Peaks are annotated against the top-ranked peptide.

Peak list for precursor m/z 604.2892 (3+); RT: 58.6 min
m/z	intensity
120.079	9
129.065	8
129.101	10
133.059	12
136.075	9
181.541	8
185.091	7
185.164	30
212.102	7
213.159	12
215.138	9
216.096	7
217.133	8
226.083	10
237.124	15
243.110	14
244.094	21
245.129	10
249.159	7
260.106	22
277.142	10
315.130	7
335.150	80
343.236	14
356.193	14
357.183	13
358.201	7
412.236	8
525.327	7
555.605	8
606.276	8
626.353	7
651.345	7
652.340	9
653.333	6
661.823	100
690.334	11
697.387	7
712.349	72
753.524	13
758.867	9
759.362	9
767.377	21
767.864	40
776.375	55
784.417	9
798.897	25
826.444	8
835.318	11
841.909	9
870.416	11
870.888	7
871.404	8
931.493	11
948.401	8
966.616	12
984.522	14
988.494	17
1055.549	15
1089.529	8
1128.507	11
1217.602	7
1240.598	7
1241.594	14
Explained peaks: 335.150 = y(2), 606.276 = y(4), 661.823 = y(10)^2+, 712.349 = y(11)^2+, 776.375 = y(12)^2+, 841.909 = y(13)^2+, 870.416 = y(14)^2+, 129.065 = b(2), 260.106 = b(3), 835.318 = y(6)-17, 948.401 = y(7)-17, 767.377 = y(12)-18^2+, 767.864 = y(12)-17^2+, 217.133 = internal PF-28, 245.129 = internal PF, 120.079 = imm(F)
ID: AGMQTPFLIMDRDC(cam)R
Match confidence: 0.99
Modified residues: carbamidomethylation on C14; Calculated mass: 1809.8324 Da; Bond coverage: 7 of 14; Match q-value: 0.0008; Protein match: Coagulation factor V (F5, P12259); Position in protein: 1894-1908; Taxon: Homo sapiens; Measured neutral mass: 1809.846 Da; Stretches of unproven order: P6-D11, R12-D13, C14-R15

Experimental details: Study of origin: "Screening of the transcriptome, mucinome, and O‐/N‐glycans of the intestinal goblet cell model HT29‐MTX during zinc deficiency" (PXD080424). In terms of species, the sample is from Homo sapiens. The digestion used trypsin. Data were collected with HCD fragmentation on Orbitrap Eclipse.